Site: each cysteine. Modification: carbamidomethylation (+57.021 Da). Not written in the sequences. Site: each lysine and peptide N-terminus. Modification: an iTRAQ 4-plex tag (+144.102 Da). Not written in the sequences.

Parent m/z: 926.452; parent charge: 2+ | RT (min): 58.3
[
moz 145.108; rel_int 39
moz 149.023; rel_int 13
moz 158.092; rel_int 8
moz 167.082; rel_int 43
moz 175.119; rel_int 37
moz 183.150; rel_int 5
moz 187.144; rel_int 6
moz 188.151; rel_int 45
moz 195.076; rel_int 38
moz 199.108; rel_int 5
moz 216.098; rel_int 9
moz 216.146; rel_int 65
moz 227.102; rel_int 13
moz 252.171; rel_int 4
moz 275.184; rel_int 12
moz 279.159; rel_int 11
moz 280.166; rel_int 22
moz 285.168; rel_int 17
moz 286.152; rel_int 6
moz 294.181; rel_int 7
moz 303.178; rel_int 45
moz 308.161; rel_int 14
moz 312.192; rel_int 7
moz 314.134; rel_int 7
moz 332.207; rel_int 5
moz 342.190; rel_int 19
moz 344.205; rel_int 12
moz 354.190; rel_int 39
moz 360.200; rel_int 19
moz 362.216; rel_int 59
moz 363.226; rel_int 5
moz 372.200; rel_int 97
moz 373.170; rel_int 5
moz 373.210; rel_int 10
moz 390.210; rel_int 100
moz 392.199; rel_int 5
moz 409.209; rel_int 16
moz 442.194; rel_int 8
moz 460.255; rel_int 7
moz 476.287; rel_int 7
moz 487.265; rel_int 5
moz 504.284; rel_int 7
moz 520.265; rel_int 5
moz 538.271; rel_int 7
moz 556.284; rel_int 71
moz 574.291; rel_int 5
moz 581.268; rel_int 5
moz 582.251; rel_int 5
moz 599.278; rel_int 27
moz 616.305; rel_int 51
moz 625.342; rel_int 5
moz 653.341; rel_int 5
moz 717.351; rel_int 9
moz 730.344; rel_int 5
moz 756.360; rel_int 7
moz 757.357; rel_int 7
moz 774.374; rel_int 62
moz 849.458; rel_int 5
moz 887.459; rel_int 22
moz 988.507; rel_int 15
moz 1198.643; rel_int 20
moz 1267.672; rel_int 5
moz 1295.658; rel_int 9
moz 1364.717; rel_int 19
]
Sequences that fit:
#1 AS[Phospho]SPSPLTIGTPESQR | 0.50
#2 ASSPS[Phospho]PLTIGTPESQR | 0.30
#3 ASS[Phospho]PSPLTIGTPESQR | 0.20
Same sequence; the site is what is uncertain.
Source protein: mRNA-decapping enzyme 1A (DCP1A, Q9NPI6) | Residues: 521-536 | Species: Homo sapiens
Peak annotations, assuming the first: 145.108 is intact tag; 158.092 is y1-NH3; 175.119 is y1; 188.151 is a1; 199.108 is internal TP; 216.098 is internal SQ; 216.146 is b1; 227.102 is internal PE; 285.168 is b2-H3PO4; 286.152 is y2-NH3; 294.181 is internal PLT-H2O; 303.178 is y2; 312.192 is internal PLT; 314.134 is internal PES; 372.200 is b3-H3PO4; 373.210 is internal TIGT; 390.210 is y3; 442.194 is internal PESQ; 556.284 is b5-H3PO4; 599.278 is y5-NH3; 616.305 is y5; 653.341 is b6-H3PO4; 717.351 is y6; 756.360 is y7-H2O; 774.374 is y7; 887.459 is y8; 988.507 is y9; 1198.643 is y11; 1267.672 is y12-H2O; 1364.717 is b13-H3PO4

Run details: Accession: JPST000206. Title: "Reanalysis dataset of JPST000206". Biological source: Homo sapiens. Experimental condition: strain: HCT116; material: cells; extract: IMAC phosphopeptide enrichment; itraq mix: metastatic clone (116, 117) and non-metastatic parent clone (114, 115). Digestion of the proteins employed trypsin. What were the spectra measured on? LTQ Orbitrap Velos.